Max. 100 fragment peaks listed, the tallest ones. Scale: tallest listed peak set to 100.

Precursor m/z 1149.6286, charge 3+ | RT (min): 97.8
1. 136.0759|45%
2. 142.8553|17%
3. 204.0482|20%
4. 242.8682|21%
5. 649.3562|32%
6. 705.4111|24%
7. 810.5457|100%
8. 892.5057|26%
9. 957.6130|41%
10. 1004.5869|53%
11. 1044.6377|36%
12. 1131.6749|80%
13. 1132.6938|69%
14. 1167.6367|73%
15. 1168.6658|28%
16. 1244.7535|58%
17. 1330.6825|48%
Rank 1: ADIHLVELLYYVEELDSSLISSFPLLK(fo)ALK - 35% / ADIHLVELLYYVEELDSSLISSFPLLKALK(fo) - 5%
Same sequence; the site is what is uncertain.
Ion assignments under the best match: y7 810.5457, y10 1131.6749, b10 1167.6367, y11 1244.7535, b9 1004.5869, b11 1330.6825, immonium Y 136.0759, y8 957.6130, y9 1044.6377, b6 649.3562

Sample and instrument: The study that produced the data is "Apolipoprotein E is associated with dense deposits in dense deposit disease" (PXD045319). Species of origin: Homo sapiens. The sample: material: laser-microdissected glomeruli (FFPE kidney biopsy). Proteolytic enzyme: trypsin.